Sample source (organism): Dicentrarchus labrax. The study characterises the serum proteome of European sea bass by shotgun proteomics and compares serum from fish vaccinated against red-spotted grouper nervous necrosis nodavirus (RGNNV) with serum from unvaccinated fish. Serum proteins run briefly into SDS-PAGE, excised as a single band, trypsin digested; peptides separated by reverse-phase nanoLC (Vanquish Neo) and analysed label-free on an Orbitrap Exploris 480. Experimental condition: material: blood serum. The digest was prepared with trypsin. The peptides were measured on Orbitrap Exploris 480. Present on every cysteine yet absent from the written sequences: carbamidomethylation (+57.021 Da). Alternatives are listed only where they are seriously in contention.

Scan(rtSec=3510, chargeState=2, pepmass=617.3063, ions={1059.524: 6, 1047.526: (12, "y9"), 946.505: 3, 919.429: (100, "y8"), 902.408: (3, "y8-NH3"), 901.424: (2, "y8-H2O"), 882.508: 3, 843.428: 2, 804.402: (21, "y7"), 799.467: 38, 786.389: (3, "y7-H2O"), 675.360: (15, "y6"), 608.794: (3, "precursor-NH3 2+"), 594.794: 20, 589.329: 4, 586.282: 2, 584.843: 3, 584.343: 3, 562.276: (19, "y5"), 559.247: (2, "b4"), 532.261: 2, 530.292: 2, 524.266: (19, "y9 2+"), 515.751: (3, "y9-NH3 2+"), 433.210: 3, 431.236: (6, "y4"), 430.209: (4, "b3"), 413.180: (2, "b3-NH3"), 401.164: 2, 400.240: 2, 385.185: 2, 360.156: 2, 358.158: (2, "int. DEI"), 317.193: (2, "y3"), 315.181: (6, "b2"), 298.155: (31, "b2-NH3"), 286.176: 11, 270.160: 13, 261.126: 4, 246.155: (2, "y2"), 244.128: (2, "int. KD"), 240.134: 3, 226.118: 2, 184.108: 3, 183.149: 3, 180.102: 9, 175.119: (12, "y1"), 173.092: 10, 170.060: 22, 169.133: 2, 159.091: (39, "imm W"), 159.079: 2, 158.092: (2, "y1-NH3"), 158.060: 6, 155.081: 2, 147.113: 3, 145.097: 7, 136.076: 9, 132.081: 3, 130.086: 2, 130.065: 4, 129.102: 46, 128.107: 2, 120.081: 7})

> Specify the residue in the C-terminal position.
Arginine (R)

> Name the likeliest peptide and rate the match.
WKDEIMNAAR
Match probability: 0.99